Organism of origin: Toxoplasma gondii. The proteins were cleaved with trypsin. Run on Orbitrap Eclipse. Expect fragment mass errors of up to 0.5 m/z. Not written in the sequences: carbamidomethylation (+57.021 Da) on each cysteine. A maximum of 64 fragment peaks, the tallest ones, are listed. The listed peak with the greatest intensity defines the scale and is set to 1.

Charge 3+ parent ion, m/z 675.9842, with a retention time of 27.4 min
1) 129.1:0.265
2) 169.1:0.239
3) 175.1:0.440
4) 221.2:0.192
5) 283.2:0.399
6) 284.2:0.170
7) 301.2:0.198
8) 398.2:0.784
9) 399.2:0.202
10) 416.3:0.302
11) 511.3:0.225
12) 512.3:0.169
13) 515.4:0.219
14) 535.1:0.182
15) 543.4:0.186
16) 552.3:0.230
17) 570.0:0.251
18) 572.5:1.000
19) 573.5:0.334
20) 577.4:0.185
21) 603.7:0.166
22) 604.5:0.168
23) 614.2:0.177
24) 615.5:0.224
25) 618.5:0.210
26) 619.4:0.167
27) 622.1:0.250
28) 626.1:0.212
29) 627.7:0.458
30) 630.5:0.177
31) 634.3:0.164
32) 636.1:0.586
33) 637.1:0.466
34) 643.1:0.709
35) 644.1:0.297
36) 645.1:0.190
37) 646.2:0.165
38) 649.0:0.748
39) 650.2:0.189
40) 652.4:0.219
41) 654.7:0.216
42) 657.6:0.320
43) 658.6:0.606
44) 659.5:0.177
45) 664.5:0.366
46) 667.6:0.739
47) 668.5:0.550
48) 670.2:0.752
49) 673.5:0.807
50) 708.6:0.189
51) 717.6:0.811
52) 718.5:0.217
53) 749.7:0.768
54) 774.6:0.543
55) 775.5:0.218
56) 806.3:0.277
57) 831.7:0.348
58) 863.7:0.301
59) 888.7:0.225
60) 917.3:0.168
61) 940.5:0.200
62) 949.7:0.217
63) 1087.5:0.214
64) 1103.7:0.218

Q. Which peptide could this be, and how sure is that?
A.
1. EGNDLYHEM[+15.9949]M[+15.9949]TTGVIKR, secure, 99%

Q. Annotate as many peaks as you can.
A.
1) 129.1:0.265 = ?
2) 169.1:0.239 = b2-H2O
3) 175.1:0.440 = y1
4) 221.2:0.192 = ?
5) 283.2:0.399 = b3-H2O
6) 284.2:0.170 = ?
7) 301.2:0.198 = b3
8) 398.2:0.784 = b4-H2O
9) 399.2:0.202 = ?
10) 416.3:0.302 = y3
11) 511.3:0.225 = b5-H2O
12) 512.3:0.169 = ?
13) 515.4:0.219 = y4
14) 535.1:0.182 = y9++
15) 543.4:0.186 = ?
16) 552.3:0.230 = ?
17) 570.0:0.251 = ?
18) 572.5:1.000 = y5
19) 573.5:0.334 = y5 isotope
20) 577.4:0.185 = ?
21) 603.7:0.166 = ?
22) 604.5:0.168 = ?
23) 614.2:0.177 = y15+++
24) 615.5:0.224 = ?
25) 618.5:0.210 = ?
26) 619.4:0.167 = ?
27) 622.1:0.250 = ?
28) 626.1:0.212 = ?
29) 627.7:0.458 = ?
30) 630.5:0.177 = ?
31) 634.3:0.164 = ?
32) 636.1:0.586 = ?
33) 637.1:0.466 = ?
34) 643.1:0.709 = ?
35) 644.1:0.297 = ?
36) 645.1:0.190 = ?
37) 646.2:0.165 = ?
38) 649.0:0.748 = ?
39) 650.2:0.189 = ?
40) 652.4:0.219 = ?
41) 654.7:0.216 = ?
42) 657.6:0.320 = ?
43) 658.6:0.606 = ?
44) 659.5:0.177 = ?
45) 664.5:0.366 = ?
46) 667.6:0.739 = ?
47) 668.5:0.550 = ?
48) 670.2:0.752 = p-H2O+++
49) 673.5:0.807 = y6
50) 708.6:0.189 = ?
51) 717.6:0.811 = ?
52) 718.5:0.217 = ?
53) 749.7:0.768 = y12++
54) 774.6:0.543 = y7
55) 775.5:0.218 = y7 isotope
56) 806.3:0.277 = y13++ or b14++
57) 831.7:0.348 = ?
58) 863.7:0.301 = y14++
59) 888.7:0.225 = ?
60) 917.3:0.168 = ?
61) 940.5:0.200 = ?
62) 949.7:0.217 = ?
63) 1087.5:0.214 = b9-H2O
64) 1103.7:0.218 = ?

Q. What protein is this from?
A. ATP synthase subunit beta (ATPB, A0A125YYY5), residues 263 to 279.